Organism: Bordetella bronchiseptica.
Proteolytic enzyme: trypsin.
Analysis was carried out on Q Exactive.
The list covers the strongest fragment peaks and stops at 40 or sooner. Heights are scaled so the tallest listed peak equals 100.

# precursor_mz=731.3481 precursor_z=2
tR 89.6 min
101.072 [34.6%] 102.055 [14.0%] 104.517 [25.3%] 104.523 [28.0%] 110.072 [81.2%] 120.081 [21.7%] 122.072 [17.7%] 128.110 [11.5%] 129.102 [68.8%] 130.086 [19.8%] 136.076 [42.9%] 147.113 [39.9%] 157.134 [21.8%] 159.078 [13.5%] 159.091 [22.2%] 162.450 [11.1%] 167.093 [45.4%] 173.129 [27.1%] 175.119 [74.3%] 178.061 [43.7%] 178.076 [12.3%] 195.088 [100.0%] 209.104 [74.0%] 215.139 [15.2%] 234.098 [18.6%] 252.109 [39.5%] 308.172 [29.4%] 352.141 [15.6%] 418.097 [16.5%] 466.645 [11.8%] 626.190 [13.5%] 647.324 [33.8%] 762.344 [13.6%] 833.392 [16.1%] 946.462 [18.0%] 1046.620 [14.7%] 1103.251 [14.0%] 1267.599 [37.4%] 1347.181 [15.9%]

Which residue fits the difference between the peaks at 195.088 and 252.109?
The gap is 57.021, which matches glycine (G), residue mass 57.021.

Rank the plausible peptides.
GHGYTIADGQTWR
Conf.: 99%
Other contenders: nothing close

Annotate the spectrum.
101.07  imm(Q)
110.07  imm(H)
136.08  imm(Y)
159.09  imm(W)
167.09  a(2)
175.12  y(1)
195.09  b(2)
215.14  internal-TI
234.10  b(3)-H2O
252.11  b(3)
647.32  y(5)
762.34  y(6)
833.39  y(7)
946.46  y(8)
1267.60  y(11)

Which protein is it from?
Autotransporter beta-domain protein (L490_2110, A0ABR4RFR5), residues 339 to 351.

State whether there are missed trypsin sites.
Zero.

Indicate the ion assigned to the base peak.
The peak at m/z 195.088 comes from b(2), that is, the first 2 residues (GH), charge 1+.